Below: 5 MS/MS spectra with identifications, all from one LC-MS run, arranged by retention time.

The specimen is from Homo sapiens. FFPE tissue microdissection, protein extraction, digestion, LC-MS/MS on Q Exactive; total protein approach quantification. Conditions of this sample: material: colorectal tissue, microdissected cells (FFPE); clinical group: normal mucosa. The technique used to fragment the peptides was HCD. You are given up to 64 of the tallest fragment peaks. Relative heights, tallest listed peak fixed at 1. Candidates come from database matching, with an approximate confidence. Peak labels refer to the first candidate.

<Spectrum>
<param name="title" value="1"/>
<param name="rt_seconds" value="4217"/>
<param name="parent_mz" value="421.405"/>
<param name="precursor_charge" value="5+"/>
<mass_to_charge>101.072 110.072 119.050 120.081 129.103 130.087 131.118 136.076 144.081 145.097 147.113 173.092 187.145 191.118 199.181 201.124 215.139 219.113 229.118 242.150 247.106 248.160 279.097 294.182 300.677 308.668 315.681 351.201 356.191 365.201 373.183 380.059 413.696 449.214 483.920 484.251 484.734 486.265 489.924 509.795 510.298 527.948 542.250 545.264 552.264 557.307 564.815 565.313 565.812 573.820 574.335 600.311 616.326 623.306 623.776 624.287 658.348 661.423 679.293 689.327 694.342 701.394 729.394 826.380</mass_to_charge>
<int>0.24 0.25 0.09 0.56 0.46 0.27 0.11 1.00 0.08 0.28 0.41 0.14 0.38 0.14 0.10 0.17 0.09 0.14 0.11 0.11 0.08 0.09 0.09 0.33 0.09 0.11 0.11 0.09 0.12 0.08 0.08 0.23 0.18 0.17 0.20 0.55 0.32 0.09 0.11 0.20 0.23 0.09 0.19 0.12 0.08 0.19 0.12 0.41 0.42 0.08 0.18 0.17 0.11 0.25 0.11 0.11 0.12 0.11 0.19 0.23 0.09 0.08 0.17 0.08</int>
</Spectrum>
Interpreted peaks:
* 147.113 = y1 +K
* 294.182 = y2 +F
* 552.264 = y4 +EE
* 689.327 = y5 +H
* 826.380 = y6 +H
* 413.696 = y6(2+)
* 449.214 = y7(2+) +A
* 484.734 = y8(2+) +A
* 542.250 = y9(2+) +D
* 623.776 = y10(2+) +Y
* 173.092 = b2 +TA
* 545.264 = b5 +TRD
* 658.348 = b6 +L
* 729.394 = b7 +A
* 365.201 = b7(2+)
* 129.103 = y1-18
* 130.087 = y1-17
* 679.293 = y11-17(2+)
* 356.191 = b7-18(2+)
* 145.097 = a2
* 701.394 = a7
* 201.124 = int DL-28
* 229.118 = int DL
* 279.097 = int YD
* 373.183 = int TRD
* 486.265 = int TRDL
* 101.072 = Imm-Q
* 110.072 = Imm-H
* 120.081 = Imm-F
* 136.076 = Imm-Y
Match: TATRDLAQYDAAHHEEFK
Conf.: 99%
Mods: none
Molecular formula: C91H135N27O31

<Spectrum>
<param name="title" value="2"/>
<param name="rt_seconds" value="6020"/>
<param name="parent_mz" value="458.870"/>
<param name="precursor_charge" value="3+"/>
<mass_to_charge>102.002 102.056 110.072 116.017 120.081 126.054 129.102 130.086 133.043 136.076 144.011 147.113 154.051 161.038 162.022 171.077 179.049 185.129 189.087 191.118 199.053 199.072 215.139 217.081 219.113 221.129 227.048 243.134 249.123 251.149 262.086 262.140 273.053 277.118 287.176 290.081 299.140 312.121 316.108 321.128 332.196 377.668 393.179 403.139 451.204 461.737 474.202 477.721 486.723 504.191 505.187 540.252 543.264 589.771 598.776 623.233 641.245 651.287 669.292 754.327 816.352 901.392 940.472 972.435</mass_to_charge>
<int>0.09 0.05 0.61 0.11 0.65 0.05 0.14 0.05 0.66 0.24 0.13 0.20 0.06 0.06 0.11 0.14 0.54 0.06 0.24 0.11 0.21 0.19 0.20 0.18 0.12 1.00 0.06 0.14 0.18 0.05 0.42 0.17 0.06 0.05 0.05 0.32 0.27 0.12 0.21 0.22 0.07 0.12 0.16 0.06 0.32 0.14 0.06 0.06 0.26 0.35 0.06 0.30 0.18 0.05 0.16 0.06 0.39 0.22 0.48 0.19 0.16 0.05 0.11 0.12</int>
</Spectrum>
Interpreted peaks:
* 179.049 = y1 +C(+57.02)
* 316.108 = y2 +H
* 403.139 = y3 +S
* 504.191 = y4 +T
* 641.245 = y5 +H
* 321.128 = y5(2+)
* 754.327 = y6 +L
* 377.668 = y6(2+)
* 901.392 = y7 +F
* 451.204 = y7(2+)
* 972.435 = y8 +A
* 486.723 = y8(2+)
* 543.264 = y9(2+) +L
* 290.081 = b2 +C(+57.02)E
* 474.202 = b4 +LA
* 598.776 = b10(2+)
* 161.038 = y1-18
* 623.233 = y5-18
* 312.121 = y5-18(2+)
* 589.771 = b10-18(2+)
* 133.043 = a1
* 262.086 = a2
* 171.077 = int TS-18
* 185.129 = int LA
* 189.087 = int TS
* 191.118 = int AF-28
* 215.139 = int EL-28
* 219.113 = int AF
* 243.134 = int EL
* 251.149 = int LH
* 332.196 = int LAF
* 102.056 = Imm-E
* 110.072 = Imm-H
* 120.081 = Imm-F
Match: C(+57.02)ELAFLHTSHC(+57.02)
Conf.: 99%
Mods: carbamidomethylation on C1 and carbamidomethylation on C11
Molecular formula: C58H87N17O18S2

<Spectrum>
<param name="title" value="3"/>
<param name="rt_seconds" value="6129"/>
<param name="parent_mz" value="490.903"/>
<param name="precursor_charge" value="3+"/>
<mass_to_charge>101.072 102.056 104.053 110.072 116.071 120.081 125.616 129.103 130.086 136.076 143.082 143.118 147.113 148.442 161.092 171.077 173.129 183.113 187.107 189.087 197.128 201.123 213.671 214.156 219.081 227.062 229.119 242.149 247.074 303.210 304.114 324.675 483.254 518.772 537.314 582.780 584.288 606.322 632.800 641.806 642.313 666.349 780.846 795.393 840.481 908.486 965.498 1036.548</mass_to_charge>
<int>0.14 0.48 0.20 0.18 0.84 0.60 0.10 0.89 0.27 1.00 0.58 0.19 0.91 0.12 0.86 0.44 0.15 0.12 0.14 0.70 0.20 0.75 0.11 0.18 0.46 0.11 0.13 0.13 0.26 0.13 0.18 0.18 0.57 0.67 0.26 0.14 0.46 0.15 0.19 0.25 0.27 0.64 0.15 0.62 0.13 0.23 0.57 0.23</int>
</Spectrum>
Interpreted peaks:
* 147.113 = y1 +K
* 303.210 = y2 +R
* 537.314 = y4 +SF
* 666.349 = y5 +E
* 795.393 = y6 +E
* 908.486 = y7 +L
* 965.498 = y8 +G
* 483.254 = y8(2+)
* 1036.548 = y9 +A
* 518.772 = y9(2+)
* 584.288 = y10(2+) +M
* 641.806 = y11(2+) +D
* 189.087 = b2 +ST
* 304.114 = b3 +D
* 129.103 = y1-18
* 130.086 = y1-17
* 324.675 = y5-18(2+)
* 632.800 = y11-18(2+)
* 171.077 = b2-18
* 161.092 = a2
* 219.081 = int DM-28
* 242.149 = int AGL
* 247.074 = int DM
* 102.056 = Imm-E
* 104.053 = Imm-M
* 120.081 = Imm-F
* 642.313 = y11(2+) M+1
Match: STDMAGLEESFRK
Conf.: 99%
Mods: none
Molecular formula: C61H99N17O23S

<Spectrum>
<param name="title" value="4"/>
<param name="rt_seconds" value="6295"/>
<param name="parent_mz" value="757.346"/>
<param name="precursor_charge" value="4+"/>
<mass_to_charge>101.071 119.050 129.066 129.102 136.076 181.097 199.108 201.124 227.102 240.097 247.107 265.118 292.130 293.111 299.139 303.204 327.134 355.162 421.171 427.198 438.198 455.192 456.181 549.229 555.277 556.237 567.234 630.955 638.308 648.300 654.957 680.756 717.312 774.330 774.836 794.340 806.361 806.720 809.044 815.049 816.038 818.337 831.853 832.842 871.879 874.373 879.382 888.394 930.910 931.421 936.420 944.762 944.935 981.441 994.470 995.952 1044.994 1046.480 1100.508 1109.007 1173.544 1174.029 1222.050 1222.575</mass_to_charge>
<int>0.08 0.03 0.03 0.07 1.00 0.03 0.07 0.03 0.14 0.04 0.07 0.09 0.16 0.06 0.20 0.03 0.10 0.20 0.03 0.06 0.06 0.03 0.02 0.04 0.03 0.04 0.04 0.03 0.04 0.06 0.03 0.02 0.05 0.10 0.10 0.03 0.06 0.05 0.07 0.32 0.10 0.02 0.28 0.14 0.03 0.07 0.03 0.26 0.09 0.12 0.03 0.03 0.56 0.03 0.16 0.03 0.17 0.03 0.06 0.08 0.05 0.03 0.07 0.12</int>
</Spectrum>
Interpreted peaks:
* 303.204 = y3 +VGK
* 717.312 = y11(2+)
* 774.330 = y12(2+) +N
* 831.853 = y13(2+) +D
* 888.394 = y14(2+) +I
* 944.935 = y15(2+) +L
* 994.470 = y16(2+) +V
* 1044.994 = y17(2+) +T
* 1173.544 = y19(2+) +EQ
* 815.049 = y20(3+) +P
* 129.066 = b2 +GA
* 292.130 = b3 +Y
* 455.192 = b4 +Y
* 129.102 = y1-18
* 879.382 = y14-18(2+)
* 936.420 = y15-17(2+)
* 1100.508 = y18-17(2+)
* 101.071 = a2
* 427.198 = a4
* 199.108 = int EP-28
* 201.124 = int TV
* 227.102 = int EP
* 265.118 = int YE-28
* 293.111 = int YE
* 299.139 = int YY-28
* 327.134 = int YY
* 355.162 = int PEQ
* 456.181 = int YYE
* 555.277 = int PEQTV
* 136.076 = Imm-Y
* 774.836 = y12(2+) M+1
Match: GAYYEPEQTVLIDNC(+57.02)RQQC(+57.02)TC(+57.02)HVGK
Conf.: 99%
Mods: carbamidomethylation on C15, carbamidomethylation on C19 and carbamidomethylation on C21
Molecular formula: C126H196N38O43S3

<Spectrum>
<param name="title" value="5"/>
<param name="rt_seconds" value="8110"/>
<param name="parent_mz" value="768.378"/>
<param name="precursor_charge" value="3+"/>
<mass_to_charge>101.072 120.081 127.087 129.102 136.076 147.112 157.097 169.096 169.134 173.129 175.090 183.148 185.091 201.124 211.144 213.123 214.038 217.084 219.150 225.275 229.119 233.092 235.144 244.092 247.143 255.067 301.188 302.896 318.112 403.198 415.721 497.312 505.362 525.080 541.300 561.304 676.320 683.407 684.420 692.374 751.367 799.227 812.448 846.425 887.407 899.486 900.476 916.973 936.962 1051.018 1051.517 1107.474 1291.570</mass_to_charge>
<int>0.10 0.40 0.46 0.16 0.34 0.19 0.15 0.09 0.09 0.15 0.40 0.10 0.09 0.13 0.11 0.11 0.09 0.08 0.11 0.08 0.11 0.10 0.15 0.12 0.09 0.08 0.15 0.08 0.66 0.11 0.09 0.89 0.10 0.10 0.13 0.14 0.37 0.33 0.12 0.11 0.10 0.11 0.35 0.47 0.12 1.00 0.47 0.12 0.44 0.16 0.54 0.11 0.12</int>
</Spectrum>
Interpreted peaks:
* 147.112 = y1 +K
* 301.188 = y3 +GP
* 497.312 = y5 +PV
* 683.407 = y7 +SV
* 812.448 = y8 +E
* 899.486 = y9 +S
* 936.962 = y19(2+)
* 1051.018 = y21(2+) +DI
* 318.112 = b3 +AMD
* 1291.570 = b13
* 129.102 = y1-18
* 541.300 = y11-18(2+)
* 175.090 = a2
* 157.097 = int VG
* 173.129 = int IS-28
* 201.124 = int IS
* 229.119 = int DI
Match: AMDISEGRSAADSISESVPVGPK
Conf.: 90%
Mods: none
Molecular formula: C95H159N27O37S